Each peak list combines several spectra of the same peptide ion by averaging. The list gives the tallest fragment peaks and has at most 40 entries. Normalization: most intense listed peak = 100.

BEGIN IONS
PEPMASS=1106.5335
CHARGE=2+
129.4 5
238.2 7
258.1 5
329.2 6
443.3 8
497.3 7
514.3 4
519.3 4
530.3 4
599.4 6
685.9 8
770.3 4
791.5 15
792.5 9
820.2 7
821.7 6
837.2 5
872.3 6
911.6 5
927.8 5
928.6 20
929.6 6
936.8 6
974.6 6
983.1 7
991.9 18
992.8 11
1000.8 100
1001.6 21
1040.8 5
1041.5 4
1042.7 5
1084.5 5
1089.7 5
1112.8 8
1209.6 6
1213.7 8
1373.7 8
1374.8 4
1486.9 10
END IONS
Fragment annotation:
mz,ion
1000.8,y19^2
928.6,y9
991.9,y19-H2O^2
791.5,y8
1486.9,y14
792.5,y8 isotope
1112.8,y11
1213.7,y12
1373.7,y13
929.6,y9 isotope
872.3,y17^2
1374.8,y13 isotope
519.3,y5
Putative peptide: LVPC(cam)ANALC(cam)TALHSGQGSNNK (confident)
PTMs: carbamidomethylation on C4 and carbamidomethylation on C9
Molecular formula: C90H150N30O31S2
Intensity explained: 56%
Backbone bonds with an ion: 9 of 20
Order not fixed by the main ion series: L1-V2, P3-C4, A5-A7, A11-L12, S14-Q16, G17-K21

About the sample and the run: The sample was obtained from Zea mays. Fragmentation: HCD. Fragment masses are of low resolution, good to about 0.5 m/z.